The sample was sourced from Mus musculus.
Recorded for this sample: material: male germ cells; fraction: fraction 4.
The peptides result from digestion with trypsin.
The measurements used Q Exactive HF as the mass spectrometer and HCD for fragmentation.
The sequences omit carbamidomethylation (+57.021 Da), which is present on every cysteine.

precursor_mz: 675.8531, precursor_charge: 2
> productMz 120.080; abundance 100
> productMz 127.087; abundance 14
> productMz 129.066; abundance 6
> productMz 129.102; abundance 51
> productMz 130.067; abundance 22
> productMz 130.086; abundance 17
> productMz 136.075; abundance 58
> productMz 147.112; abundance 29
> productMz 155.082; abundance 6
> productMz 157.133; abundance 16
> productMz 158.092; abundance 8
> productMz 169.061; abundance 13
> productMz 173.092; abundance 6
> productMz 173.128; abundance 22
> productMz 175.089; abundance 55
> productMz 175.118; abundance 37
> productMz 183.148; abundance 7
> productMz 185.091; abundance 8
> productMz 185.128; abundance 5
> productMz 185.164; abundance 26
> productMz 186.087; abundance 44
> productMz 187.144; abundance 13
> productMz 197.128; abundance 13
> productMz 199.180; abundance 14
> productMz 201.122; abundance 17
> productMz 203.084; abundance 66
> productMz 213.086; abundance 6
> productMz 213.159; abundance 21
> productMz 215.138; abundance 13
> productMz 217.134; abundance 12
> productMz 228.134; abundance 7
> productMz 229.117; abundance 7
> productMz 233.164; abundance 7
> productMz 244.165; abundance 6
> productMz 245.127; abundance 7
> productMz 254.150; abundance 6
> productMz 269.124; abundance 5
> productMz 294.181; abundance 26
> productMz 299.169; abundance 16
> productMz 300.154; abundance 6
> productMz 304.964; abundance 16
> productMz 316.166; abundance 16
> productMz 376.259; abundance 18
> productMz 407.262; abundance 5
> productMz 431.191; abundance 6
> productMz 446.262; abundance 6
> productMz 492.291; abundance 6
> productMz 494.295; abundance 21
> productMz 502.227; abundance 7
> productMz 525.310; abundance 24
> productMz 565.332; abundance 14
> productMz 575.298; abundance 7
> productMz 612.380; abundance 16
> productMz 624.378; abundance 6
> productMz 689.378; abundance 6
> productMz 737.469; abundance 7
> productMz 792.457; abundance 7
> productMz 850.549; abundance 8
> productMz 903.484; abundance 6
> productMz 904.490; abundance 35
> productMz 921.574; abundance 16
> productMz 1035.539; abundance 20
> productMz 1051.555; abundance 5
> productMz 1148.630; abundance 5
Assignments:
120.080 Imm-F
129.102 y1-H2O
130.086 y1-NH3
147.112 y1
175.089 a2
203.084 b2
294.181 y2
299.169 int(NLA)
300.154 int(ALD)
316.166 b3
407.262 y3
431.191 b4
494.295 y4
565.332 y5
792.457 y7
903.484 y8-NH3
1035.539 y9
1148.630 y10
Best candidate: MALDQNLASLFK [very high, 99%]
Mods: none | Chemical formula: C60H99N15O18S | Calculated monoisotopic mass: 1349.7013 Da | Bonds covered: 9 of 11 | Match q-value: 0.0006 | Species: Mus musculus | Observed mass: 1349.692 Da | Termini: one end was not made by the enzyme